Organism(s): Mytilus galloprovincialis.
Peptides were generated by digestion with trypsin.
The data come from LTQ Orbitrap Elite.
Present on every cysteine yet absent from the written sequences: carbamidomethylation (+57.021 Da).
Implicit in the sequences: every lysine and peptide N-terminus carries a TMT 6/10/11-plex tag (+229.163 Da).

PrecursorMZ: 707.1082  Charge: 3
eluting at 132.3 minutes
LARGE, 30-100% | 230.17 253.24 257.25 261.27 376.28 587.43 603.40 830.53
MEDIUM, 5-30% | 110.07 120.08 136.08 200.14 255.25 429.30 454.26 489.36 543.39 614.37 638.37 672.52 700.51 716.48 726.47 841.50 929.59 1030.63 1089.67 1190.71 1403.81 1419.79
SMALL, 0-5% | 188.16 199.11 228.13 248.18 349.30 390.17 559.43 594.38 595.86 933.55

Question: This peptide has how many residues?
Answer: The peptide is 12 residues long.

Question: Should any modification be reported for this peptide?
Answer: No modifications to list.

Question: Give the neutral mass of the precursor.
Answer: It is 2118.303 Da, since (m/z − 1.00728) × 3 gives that value.

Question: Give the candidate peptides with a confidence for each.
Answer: KIPYETVNINLK - 99%

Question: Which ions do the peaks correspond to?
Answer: 376.28: y1+ +K; 489.36: y2+ +L; 603.40: y3+ +N; 716.48: y4+ +I; 830.53: y5+ +N; 929.59: y6+ +V; 1030.63: y7+ +T; 1419.79: y10+ +PYE; 587.43: b1+ +K; 700.51: b2+ +I; 1089.67: b5+ +PYE; 1190.71: b6+ +T; 595.86: b6++; 1403.81: b8+ +VN; 559.43: a1+; 672.52: a2+; 390.17: PYE internal; 136.08: Imm-Y; 230.17: cleaved tag

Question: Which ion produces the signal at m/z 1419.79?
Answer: The annotation at m/z 1419.79 is y10+, which stands for the last 10 residues (PYETVNINLK), charge 1+.

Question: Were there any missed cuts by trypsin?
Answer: The sequence shows 1: after K1.

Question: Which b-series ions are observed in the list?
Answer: b1, b2, b5, b6 and b8.

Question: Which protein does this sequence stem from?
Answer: Glutathione S-transferase omega (MGAL_10B008950, A0A8B6CNZ9), residues 42 to 53 (shared; other genes: 1).